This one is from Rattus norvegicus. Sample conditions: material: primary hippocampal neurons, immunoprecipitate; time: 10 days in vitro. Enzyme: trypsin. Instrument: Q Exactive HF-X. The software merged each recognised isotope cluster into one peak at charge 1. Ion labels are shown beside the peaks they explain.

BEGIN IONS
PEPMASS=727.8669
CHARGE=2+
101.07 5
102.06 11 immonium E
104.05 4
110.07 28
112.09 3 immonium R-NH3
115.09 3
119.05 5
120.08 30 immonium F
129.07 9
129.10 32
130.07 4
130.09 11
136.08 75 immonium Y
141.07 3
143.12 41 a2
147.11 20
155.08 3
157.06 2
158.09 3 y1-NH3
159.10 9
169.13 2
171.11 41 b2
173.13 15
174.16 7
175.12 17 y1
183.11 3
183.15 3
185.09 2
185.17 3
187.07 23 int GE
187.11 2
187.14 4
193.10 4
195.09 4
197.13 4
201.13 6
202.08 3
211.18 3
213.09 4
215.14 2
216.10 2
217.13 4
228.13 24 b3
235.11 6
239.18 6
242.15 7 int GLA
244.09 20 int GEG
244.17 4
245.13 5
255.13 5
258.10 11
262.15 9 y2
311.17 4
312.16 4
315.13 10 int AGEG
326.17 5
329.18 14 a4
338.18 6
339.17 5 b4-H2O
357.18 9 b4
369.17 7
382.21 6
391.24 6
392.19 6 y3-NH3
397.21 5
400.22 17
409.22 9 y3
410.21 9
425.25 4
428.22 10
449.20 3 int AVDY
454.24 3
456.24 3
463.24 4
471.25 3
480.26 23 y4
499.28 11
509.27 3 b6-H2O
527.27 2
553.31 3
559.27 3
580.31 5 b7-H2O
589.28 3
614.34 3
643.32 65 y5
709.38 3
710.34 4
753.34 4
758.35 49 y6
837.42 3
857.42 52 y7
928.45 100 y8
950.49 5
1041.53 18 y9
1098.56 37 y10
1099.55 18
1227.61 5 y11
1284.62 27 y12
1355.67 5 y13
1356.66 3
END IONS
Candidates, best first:
  VAGEGLAVDYAFSR, 99%
Molecular formula: C65H99N17O21 | Precursor mass error: -0.6 ppm | Explained intensity: 64% | Protein match: AP-3 complex subunit beta (Ap3b2, A0ABK0LE23) | Location: 909-922 | Organism: Rattus norvegicus | Stretches of unproven order: none